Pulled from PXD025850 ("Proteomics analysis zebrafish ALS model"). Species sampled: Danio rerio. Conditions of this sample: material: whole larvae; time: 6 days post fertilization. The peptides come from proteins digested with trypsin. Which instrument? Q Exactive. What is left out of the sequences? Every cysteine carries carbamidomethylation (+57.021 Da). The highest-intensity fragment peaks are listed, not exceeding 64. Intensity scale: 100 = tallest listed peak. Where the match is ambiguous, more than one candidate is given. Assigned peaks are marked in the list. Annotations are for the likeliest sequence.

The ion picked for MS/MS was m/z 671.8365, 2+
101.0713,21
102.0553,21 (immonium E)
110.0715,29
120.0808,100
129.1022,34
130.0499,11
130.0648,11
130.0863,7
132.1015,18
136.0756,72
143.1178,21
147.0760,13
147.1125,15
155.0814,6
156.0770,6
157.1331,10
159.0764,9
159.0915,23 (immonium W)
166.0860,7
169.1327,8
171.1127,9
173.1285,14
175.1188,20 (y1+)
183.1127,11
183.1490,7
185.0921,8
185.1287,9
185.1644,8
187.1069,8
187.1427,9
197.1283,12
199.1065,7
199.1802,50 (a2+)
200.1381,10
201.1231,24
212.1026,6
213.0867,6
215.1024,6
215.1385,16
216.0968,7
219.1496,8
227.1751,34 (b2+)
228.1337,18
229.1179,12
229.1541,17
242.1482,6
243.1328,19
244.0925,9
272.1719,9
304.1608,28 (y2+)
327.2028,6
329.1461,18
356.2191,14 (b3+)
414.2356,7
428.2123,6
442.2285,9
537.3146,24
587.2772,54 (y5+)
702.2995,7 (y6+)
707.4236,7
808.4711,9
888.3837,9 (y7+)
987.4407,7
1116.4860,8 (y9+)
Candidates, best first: {"ILEVWDPADER": 0.99}
Molecular formula: C60H91N15O20
Calculated mass: 1341.6565 Da
Error: +1.5 ppm
Bond coverage: 7 of 10
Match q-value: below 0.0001
Organism: Danio rerio
Observed mass: 1341.658 Da
Residues whose order the peaks leave open: P7-D9